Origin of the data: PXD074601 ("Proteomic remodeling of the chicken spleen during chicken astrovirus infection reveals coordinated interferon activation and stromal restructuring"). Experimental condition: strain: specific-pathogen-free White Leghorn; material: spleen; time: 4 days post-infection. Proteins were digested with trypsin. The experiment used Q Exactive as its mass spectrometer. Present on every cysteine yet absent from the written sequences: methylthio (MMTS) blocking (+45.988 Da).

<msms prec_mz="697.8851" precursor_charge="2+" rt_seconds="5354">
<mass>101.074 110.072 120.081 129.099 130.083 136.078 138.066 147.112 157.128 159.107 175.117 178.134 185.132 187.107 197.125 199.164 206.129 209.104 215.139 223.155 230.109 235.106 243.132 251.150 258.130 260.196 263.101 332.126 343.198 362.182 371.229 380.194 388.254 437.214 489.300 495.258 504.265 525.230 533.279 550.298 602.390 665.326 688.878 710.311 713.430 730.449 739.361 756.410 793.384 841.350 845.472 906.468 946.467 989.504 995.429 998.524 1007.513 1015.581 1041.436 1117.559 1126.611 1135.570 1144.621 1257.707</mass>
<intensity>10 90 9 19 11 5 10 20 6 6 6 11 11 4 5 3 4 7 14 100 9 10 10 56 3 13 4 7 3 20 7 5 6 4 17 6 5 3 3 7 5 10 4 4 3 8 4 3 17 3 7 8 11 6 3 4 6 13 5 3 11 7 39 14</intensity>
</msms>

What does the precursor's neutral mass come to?
A neutral mass of 1393.756 Da follows from (m/z − 1.00728) × 2.

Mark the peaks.
110.072 [imm(H)] | 147.112 [y1] | 215.139 [int LT] | 223.155 [a2] | 243.132 [int IE] | 251.150 [b2] | 260.196 [y2] | 343.198 [int QLT] | 362.182 [b3-18] | 371.229 [y3-17] | 380.194 [b3] | 388.254 [y3] | 437.214 [b4] | 489.300 [y4] | 495.258 [b9-18^2] | 504.265 [b9^2] | 550.298 [b5] | 602.390 [y5] | 665.326 [b6] | 688.878 [precursor-18^2] | 730.449 [y6] | 793.384 [b7] | 845.472 [y7] | 906.468 [b8] | 989.504 [b9-18] | 1007.513 [b9] | 1015.581 [y9] | 1117.559 [b10-18] | 1126.611 [y10-18] | 1135.570 [b10] | 1144.621 [y10] | 1257.707 [y11]

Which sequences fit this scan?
{"HIEGLDQLTQLK": "confident"}

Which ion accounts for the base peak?
The signal at m/z 223.155 corresponds to a2, namely the first 2 residues (HI), charge 1+, minus CO.